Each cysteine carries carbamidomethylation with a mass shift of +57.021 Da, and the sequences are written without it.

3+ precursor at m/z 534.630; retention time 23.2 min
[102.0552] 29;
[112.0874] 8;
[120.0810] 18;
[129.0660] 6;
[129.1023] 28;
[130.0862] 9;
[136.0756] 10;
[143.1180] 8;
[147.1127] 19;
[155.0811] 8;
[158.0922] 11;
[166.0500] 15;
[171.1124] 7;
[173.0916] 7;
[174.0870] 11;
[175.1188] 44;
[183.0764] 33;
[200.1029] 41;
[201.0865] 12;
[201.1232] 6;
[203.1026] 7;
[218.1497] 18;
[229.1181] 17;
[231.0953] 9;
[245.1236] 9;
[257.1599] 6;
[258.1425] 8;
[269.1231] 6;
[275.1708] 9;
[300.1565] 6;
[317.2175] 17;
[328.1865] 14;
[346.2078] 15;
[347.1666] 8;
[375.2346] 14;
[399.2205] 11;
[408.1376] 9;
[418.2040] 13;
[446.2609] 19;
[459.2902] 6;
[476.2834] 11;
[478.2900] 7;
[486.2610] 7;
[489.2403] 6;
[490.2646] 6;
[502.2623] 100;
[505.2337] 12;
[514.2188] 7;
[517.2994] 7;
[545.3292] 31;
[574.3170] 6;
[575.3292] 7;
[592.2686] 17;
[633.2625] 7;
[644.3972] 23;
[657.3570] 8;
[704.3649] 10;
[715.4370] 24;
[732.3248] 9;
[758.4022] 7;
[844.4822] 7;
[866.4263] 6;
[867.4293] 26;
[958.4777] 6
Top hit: KKAEAETEAVVEVAK (99%)
Molecular formula: C69H120N18O25; Matched intensity: 31%; Cleavages seen: 10 of 14; Observed mass: 1600.868 Da; Order taken from the database: A3-E6
Fragment annotation: E immonium = 102.06, b2²⁺ = 129.10, y1-NH3 = 130.09, y1 = 147.11, y2-NH3 = 201.12, y2 = 218.15, int(EAV) = 300.16, y3 = 317.22, int(VVE) = 328.19, int(EAVV) = 399.22, y4 = 446.26, y5 = 545.33, y6 = 644.40, b6 = 657.36, y7 = 715.44, b7 = 758.40, y8 = 844.48, b9 = 958.48

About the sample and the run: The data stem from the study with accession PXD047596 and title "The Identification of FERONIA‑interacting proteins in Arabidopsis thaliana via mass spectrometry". Source species: Arabidopsis thaliana. The peptides result from digestion with trypsin. Acquisition details: instrument Q Exactive HF-X, fragmentation HCD.